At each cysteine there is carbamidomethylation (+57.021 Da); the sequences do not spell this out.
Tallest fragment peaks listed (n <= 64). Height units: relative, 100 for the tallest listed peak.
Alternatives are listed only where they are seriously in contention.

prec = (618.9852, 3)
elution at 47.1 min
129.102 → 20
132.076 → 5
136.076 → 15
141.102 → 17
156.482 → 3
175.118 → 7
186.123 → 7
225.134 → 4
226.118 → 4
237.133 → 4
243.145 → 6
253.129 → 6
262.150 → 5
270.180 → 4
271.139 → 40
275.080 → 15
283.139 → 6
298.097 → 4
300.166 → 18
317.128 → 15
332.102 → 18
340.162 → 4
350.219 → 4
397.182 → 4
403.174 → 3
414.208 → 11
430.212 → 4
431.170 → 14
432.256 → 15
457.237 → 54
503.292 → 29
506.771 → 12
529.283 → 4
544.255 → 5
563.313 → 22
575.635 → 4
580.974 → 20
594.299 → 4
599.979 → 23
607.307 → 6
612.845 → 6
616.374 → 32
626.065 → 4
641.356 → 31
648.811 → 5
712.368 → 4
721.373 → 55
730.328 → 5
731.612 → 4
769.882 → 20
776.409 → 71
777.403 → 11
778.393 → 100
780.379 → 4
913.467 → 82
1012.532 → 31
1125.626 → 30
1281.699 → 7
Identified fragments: 175.118: y1; 262.150: y2; 432.256: y4; 503.292: y5; 616.374: y6; 776.409: y7; 913.467: y8; 457.237: y8++; 1012.532: y9; 506.771: y9++; 1125.626: y10; 563.313: y10++; 612.845: y11++; 1281.699: y12; 641.356: y12++; 721.373: y13++; 778.393: y14++; 599.979: y15+++; 300.166: b2; 414.208: b3; 730.328: b6; 243.145: y5-H2O++; 712.368: y13-H2O++; 769.882: y14-NH3++; 283.139: b2-NH3; 397.182: b3-NH3; 237.133: internal-VH; 270.180: internal-GVL; 275.080: internal-NC; 298.097: internal-HC; 317.128: internal-CGV; 332.102: internal-NCG; 350.219: internal-LVH; 430.212: internal-CGVL; 431.170: internal-NCGV
Sequence: GK[GG]NCGVLVHCLAGISR (almost certain)
Elemental formula: C76H131N27O23S2
Precursor error: -0.8 ppm
Bond coverage: 14 of 15
Protein: Dual specificity protein phosphatase 6 (Dusp6, Q9DBB1)
Location: 284-299
Taxon: Mus musculus
Order taken from the database: G13-I14

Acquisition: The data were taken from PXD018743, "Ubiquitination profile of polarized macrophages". Taxonomy: Mus musculus. Cleaved with trypsin. Spectra were recorded on Q Exactive using HCD fragmentation.